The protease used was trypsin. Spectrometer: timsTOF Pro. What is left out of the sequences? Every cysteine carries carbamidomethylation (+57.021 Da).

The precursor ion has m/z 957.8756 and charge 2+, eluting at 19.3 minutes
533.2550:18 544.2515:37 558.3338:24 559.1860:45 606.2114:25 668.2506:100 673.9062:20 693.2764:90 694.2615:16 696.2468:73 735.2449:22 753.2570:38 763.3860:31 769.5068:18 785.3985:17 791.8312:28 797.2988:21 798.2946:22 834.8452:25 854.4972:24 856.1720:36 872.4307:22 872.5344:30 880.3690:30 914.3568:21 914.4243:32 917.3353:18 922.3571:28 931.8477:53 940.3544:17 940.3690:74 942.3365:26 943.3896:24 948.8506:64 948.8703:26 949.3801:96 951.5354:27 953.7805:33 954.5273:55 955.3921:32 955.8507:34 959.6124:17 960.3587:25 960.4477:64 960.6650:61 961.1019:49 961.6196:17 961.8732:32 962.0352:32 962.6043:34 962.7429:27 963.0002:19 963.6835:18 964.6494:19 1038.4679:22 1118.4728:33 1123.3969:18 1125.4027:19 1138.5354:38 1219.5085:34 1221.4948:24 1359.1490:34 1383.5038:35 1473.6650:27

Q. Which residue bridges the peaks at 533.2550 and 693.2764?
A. The gap is 160.0214, which matches cysteine (C) with carbamidomethylation, residue mass 160.0306.

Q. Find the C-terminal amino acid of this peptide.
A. R (arginine).

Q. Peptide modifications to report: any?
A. No, nothing to report.

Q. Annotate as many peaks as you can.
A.
533.26	y_4
693.28	y_5 +C
955.39	y_7 +YV
1118.47	y_8 +Y
1219.51	y_9 +T
914.36	y_14^2
559.19	b_5
696.25	b_6 +H
797.30	b_7 +T
960.36	b_8 +Y
942.34	b_8-18
668.25	a_6
948.87	parent-18^2
949.38	parent-17^2

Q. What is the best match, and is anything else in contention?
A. SCSHSHTYYVCGWDR (99%)

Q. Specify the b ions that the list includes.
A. b5, b6, b7 and b8.

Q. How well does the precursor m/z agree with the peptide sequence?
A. Calculated m/z 957.8860 implies an error of -10.8 ppm.

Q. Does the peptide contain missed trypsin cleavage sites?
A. No site was missed.